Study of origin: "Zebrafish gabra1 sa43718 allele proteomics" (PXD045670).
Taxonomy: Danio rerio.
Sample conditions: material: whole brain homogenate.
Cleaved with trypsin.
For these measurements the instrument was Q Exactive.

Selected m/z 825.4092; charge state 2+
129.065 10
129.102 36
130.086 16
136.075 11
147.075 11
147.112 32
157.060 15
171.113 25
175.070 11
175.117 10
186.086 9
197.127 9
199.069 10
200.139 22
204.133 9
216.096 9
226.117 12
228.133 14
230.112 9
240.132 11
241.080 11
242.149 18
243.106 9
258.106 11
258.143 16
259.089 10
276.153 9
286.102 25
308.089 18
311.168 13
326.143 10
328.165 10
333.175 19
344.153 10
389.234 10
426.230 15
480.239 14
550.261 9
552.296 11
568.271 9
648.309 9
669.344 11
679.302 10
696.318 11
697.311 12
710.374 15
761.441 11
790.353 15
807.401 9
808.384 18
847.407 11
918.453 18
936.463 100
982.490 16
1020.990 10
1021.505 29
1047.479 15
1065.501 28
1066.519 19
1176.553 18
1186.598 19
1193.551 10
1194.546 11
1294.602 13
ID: LGANTQEPEGTYLEK [high, 90%]
Molecular formula: C71H112N18O27 | Theoretical neutral mass: 1648.7944 Da | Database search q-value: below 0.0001 | Source protein: WD repeat-containing protein 18 (wdr18, Q68EI0) | Protein positions: 361-375 | Species: Danio rerio | Measured neutral mass: 1648.804 Da
Matched peaks: 129.065 [internal GA]; 129.102 [y1-H2O]; 130.086 [y1-NH3]; 136.075 [imm(Y)]; 147.112 [y1]; 171.113 [b2]; 186.086 [internal AN]; 216.096 [internal NT]; 230.112 [internal TQ]; 242.149 [b3]; 243.106 [internal GAN]; 258.106 [internal QE]; 258.143 [y2-H2O]; 276.153 [y2]; 326.143 [internal NTQ-H2O]; 344.153 [internal NTQ]; 389.234 [y3]; 552.296 [y4]; 568.271 [b6-NH3]; 696.318 [b7-H2O]; 697.311 [b7-NH3]; 710.374 [y6]; 918.453 [y8-H2O]; 936.463 [y8]; 1047.479 [y9-H2O]; 1065.501 [y9]; 1176.553 [y10-NH3]; 1193.551 [y10]; 1194.546 [y10 isotope]; 1294.602 [y11]